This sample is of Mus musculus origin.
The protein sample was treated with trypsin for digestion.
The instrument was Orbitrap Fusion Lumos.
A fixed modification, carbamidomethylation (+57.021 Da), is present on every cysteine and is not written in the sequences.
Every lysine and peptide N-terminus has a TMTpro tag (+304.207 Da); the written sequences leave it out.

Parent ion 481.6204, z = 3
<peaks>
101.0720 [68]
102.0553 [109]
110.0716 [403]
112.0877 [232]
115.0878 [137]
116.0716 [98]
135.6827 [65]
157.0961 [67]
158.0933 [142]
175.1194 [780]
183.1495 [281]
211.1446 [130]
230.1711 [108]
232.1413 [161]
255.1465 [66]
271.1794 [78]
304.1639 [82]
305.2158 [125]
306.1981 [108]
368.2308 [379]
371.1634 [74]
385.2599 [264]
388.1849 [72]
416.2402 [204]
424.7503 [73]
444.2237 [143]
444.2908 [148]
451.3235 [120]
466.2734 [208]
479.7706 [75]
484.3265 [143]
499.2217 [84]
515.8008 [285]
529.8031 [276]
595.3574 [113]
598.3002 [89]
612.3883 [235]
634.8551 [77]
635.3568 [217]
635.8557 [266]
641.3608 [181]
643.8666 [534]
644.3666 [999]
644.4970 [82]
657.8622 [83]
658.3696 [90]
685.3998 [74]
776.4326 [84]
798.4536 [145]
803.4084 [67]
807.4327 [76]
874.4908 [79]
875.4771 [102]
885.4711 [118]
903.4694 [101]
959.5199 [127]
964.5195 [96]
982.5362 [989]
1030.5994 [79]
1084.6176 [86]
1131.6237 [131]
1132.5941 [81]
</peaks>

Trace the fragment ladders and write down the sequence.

The 3+ precursor at m/z 481.6204 corresponds to a neutral mass of 1441.839 Da.

We read the y series from the C-terminus, starting from water plus a proton (19.018):
y1 175.1194: +156.1016 = R
y3 385.2599: +210.1405 = a gap that fits L/I + P (order open)
y4 484.3265: +99.0666 = V
y5 612.3883: +128.0618 = Q
y? 798.4536: +186.0653 = a gap that fits W, or A + D, or E + G (order open)
y? 885.4711: +87.0175 = S
y? 982.5362: +97.0651 = P
End of the y ladder to MH+: 460.31 = R with the terminal +304.21

So far the sequence reads RPS<gap 186.0653>QV<gap 210.1405>R, with masses in place of the unread parts.

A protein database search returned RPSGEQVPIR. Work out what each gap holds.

GE accounts for the 186.0653 gap (calc. 186.064).
PI accounts for the 210.1405 gap (calc. 210.137).
Calculated mass 1441.833 Da; observed 1441.839 Da.

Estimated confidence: 0.99
Ion assignments:
ion	m/z
y9	982.54
y1	175.12
y3-NH3	368.23
b7++	529.80
y3	385.26
y5	612.39
imm(R-NH3)	112.09
b5++	416.24
y7	798.45
y4	484.33
y1-NH3	158.09
b6	959.52
tag ion	305.22
y8	885.47
y5-NH3	595.36
imm(E)	102.06
y9-H2O	964.52
y2-NH3	271.18
b9++	634.86
b4-NH3	685.40
imm(Q)	101.07